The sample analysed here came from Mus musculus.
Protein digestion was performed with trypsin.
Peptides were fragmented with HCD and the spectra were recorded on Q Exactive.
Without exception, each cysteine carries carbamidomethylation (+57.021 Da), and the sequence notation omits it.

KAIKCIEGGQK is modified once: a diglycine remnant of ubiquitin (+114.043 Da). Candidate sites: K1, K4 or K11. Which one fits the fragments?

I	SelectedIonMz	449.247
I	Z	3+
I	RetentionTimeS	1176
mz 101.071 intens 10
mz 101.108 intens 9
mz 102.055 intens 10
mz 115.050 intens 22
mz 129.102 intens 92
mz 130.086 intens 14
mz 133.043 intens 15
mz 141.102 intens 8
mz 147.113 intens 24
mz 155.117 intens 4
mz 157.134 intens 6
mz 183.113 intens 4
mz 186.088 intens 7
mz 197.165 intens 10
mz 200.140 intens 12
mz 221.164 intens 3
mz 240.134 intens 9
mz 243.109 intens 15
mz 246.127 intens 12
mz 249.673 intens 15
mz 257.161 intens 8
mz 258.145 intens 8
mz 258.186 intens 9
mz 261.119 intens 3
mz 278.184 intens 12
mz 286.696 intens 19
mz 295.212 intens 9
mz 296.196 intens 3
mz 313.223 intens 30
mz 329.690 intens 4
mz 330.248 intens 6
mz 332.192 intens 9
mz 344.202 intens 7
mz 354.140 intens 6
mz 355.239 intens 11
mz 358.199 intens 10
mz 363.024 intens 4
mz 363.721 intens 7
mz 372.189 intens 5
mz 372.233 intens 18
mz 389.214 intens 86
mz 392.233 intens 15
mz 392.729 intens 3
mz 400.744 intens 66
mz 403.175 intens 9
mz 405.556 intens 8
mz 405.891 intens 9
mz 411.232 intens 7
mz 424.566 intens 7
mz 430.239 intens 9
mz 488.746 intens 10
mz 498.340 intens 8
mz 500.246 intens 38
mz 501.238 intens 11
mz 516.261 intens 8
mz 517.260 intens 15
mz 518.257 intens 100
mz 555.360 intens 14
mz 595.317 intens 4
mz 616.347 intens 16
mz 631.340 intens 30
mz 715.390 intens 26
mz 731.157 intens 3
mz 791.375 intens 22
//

b2 at 200.140, b3 at 313.223 and y8²⁺ at 517.260 can be matched with the modification on K4, but not with it on K1. ion(s): y5 at 518.257, y6 at 631.340 and b5 at 715.390 | fits: K4 | does not fit: K11. K4 is the modified position, so the peptide reads KAIK[GG]CIEGGQK.

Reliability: 0.99
Peaks accounted for:
147.113  y1
332.192  y3
389.214  y4
518.257  y5
631.340  y6
791.375  y7
517.260  y8²⁺
200.140  b2
313.223  b3
555.360  b4
278.184  b4²⁺
715.390  b5
358.199  b5²⁺
129.102  y1-H2O
130.086  y1-NH3
257.161  y2-H2O
258.145  y2-NH3
372.189  y4-NH3
500.246  y5-H2O
183.113  b2-NH3
295.212  b3-H2O
296.196  b3-NH3
101.108  a1
115.050  int(GG)
186.088  int(GQ)
243.109  int(GGQ)
403.175  int(K[GG]C)
516.261  int(IK[GG]C)
101.071  Q immonium
102.055  E immonium
133.043  C(cam) immonium